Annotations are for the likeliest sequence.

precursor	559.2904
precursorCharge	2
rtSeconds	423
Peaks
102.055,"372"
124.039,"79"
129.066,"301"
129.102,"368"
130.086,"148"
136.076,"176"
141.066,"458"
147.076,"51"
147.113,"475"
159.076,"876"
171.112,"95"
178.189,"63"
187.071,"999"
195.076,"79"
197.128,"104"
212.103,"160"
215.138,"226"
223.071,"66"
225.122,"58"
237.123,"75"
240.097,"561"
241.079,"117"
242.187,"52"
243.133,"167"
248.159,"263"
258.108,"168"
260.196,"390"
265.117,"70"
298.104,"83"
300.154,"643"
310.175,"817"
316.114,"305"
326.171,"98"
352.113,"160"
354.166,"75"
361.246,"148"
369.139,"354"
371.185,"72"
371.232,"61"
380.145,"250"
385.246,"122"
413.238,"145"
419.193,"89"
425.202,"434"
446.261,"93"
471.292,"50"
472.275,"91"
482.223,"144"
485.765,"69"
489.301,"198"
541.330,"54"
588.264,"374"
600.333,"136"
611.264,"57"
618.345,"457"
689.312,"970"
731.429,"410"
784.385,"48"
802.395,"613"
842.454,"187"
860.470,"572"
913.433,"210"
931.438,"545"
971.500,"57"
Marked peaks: y1 +K at 147.113; y2 +T at 248.159; y3 +L at 361.246; y4 +Q at 489.301; y5 +E at 618.345; y6 +L at 731.429; y7 +E at 860.470; b2 +EQ at 258.108; y1-H2O at 129.102; y1-NH3 at 130.086; y4-H2O at 471.292; y4-NH3 at 472.275; y5-H2O at 600.333; y7-H2O at 842.454; y8-NH3 at 971.500; y8-H2O++ at 485.765; b2-H2O at 240.097; b2-NH3 at 241.079; b3-H2O at 369.139; b4-H2O at 482.223; b5-H2O at 611.264; a1 at 102.055
Leading candidate: EQELEQLTK
Certainty: confident
Alternative assignments: -
Elemental formula: C47H80N12O19; Calculated monoisotopic mass: 1116.5663 Da
Another precursor seems to contribute: GEELTYDYK (2+), giving b2 at 187.071; y2 at 310.175; b3 at 316.114; y3 at 425.202; y4 at 588.264; y5 at 689.312; y6 at 802.395; y7 at 931.438

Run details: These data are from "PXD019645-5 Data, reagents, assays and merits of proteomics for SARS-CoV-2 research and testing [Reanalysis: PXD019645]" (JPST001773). Proteins were digested with trypsin. Acquired on Orbitrap Fusion Lumos.